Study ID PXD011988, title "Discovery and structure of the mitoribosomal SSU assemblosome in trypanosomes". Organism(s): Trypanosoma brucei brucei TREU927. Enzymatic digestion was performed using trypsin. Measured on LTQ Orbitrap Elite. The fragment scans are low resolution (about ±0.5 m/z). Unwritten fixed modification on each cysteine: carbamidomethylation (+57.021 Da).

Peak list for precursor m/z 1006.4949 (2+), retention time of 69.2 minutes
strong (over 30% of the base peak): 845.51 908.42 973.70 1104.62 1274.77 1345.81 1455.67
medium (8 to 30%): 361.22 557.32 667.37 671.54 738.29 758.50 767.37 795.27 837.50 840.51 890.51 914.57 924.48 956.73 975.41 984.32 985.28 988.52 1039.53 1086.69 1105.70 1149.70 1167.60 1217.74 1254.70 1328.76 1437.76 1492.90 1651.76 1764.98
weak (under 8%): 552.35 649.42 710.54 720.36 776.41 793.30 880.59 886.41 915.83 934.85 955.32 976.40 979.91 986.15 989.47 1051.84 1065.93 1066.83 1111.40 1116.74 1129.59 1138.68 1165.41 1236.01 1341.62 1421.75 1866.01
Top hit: AADDFFAGLMQSSNPVITK
Estimated confidence: 99%
Calculated monoisotopic mass: 2010.9721 Da
Explained intensity: 76%
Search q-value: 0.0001
Source protein: Uncharacterized protein (Tb09.211.1880, Q38DW6)
Position in protein: 30-48
Measured neutral mass: 2010.975 Da
Residues whose order the peaks leave open: A1-F5, P15-V16
Fragment annotation: [(1104.62, "y10"), (1274.77, "y12"), (1345.81, "y13"), (845.51, "y8"), (973.70, "y9"), (908.42, "b9"), (1455.67, "b14"), (557.32, "y5"), (1764.98, "b17"), (1167.60, "b11"), (758.50, "y7"), (1217.74, "y11"), (671.54, "y6"), (1651.76, "b16"), (1492.90, "y14"), (738.29, "b7"), (890.51, "b9-H2O"), (667.37, "b6"), (1086.69, "y10-H2O"), (767.37, "a8"), (1039.53, "b10"), (361.22, "y3"), (795.27, "b8"), (1328.76, "y13-NH3"), (1149.70, "b11-H2O"), (1105.70, "y10 M+1"), (1254.70, "b12"), (1437.76, "b14-H2O"), (1341.62, "b13"), (1866.01, "b18"), (649.42, "b6-H2O"), (880.59, "a9"), (720.36, "b7-H2O"), (710.54, "a7")]